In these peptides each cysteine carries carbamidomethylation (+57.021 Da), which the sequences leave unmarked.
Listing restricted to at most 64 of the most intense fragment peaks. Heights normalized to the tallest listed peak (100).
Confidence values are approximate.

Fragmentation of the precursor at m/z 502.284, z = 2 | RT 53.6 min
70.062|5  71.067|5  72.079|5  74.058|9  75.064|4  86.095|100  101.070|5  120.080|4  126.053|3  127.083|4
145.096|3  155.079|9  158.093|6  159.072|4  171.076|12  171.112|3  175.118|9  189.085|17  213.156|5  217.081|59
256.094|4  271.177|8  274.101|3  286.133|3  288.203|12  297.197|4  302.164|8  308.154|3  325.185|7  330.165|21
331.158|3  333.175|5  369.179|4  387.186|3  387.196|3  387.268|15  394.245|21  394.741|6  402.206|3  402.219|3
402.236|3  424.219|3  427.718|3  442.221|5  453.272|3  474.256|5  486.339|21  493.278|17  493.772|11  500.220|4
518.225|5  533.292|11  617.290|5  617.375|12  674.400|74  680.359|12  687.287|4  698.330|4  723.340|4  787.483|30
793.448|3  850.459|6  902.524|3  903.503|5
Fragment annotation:
175.118 y(1) +R
288.203 y(2) +I
387.268 y(3) +V
486.339 y(4) +V
617.375 y(5) +M
674.400 y(6) +G
787.483 y(7) +I
394.245 y(7)^2
217.081 b(2) +TD
330.165 b(3) +I
387.186 b(4) +G
518.225 b(5) +M
617.290 b(6) +V
158.093 y(1)-NH3
271.177 y(2)-NH3
369.179 b(4)-H2O
500.220 b(5)-H2O
189.085 a(2)
493.278 parent-H2O^2
493.772 parent-NH3^2
171.112 internal IG
72.079 imm. V
74.058 imm. T
86.095 imm. L/I
Potential peptides: {"TDIGMVVIR": "99%"}
Modifications: none
Molecular formula: C43H78N12O13S
Calculated mass: 1002.5532 Da
Share of listed intensity explained: 71%
Observed mass: 1002.553 Da
Probably mixed in: GPGLFSEIGK, charge 2, m/z 502.78; its peaks: b(2) 155.079, b(4) 325.185, y(5) 533.292, y(6) 680.359, y(7) 793.448, y(8) 850.459

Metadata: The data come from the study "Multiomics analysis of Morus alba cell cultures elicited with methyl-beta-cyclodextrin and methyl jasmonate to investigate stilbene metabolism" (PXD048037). The sample analysed here came from Morus alba. Experimental condition: material: suspension culture cells; extract: total protein, phenol extraction, tryptic digest. Proteolytic enzyme: trypsin. Fragmentation: CID; instrument: 6550 iFunnel Q-TOF LC/MS.